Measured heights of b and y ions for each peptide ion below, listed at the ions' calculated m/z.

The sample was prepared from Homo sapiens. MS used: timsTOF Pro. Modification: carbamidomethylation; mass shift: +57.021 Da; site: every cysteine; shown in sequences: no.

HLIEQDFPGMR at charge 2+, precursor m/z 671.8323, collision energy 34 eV
	(1205.598) 1.00 y10
	(607.302) 0.62 y5
	(979.430) 0.61 y8
	(1092.514) 0.61 y9
	(460.234) 0.59 y4
	(364.234) 0.57 b3
	(850.388) 0.47 y7
	(621.336) 0.47 b5
	(736.362) 0.47 b6
	(306.159) 0.46 y2
	(722.329) 0.44 y6
	(251.150) 0.40 b2
	(493.277) 0.31 b4
	(883.431) 0.22 b7

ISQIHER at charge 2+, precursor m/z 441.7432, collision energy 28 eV
	(441.220) 1.00 y3
	(554.305) 0.93 y4
	(304.162) 0.86 y2
	(442.266) 0.80 b4
	(769.395) 0.57 y6
	(682.363) 0.55 y5
	(579.325) 0.35 b5

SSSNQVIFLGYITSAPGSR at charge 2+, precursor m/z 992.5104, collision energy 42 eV
	(716.357) 1.00 b7
	(416.225) 0.82 y4
	(504.205) 0.72 b5
	(863.426) 0.72 b8
	(1381.747) 0.72 y13
	(1268.663) 0.67 y12
	(574.294) 0.67 y6
	(976.510) 0.64 b9
	(603.273) 0.62 b6
	(788.426) 0.61 y8
	(675.342) 0.59 y7
	(487.262) 0.53 y5
	(1121.595) 0.47 y11
	(1008.511) 0.43 y10
	(1568.796) 0.18 b15

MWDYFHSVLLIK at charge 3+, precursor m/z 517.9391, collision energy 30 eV
	(710.885) 1.00 y11^2
	(405.266) 0.86 y7^2
	(585.433) 0.82 y5
	(967.377) 0.78 b7
	(486.365) 0.70 y4
	(590.268) 0.49 b9^2
	(809.524) 0.16 y7
	(672.465) 0.09 y6

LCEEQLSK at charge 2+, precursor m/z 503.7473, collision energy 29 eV
	(893.403) 1.00 y7
	(403.165) 0.88 b3
	(475.287) 0.83 y4
	(604.330) 0.77 y5
	(532.207) 0.48 b4

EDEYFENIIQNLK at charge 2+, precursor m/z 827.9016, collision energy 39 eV
	(971.552) 1.00 y8
	(1118.620) 0.97 y9
	(615.382) 0.68 y5
	(374.240) 0.57 y3
	(502.298) 0.57 y4
	(728.466) 0.49 y6
	(842.509) 0.43 y7
	(374.119) 0.40 b3
	(537.183) 0.38 b4
	(684.251) 0.36 b5
	(927.337) 0.33 b7
	(1281.684) 0.17 y10

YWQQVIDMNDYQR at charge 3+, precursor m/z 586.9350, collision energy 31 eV
	(695.311) 1.00 y5
	(941.378) 0.76 y7
	(478.208) 0.75 b3
	(705.328) 0.66 y11^2
	(606.267) 0.62 b4
	(705.336) 0.59 b5
	(466.241) 0.52 y3
	(826.351) 0.49 y6
	(581.268) 0.43 y4
	(1054.462) 0.42 y8
	(933.446) 0.21 b7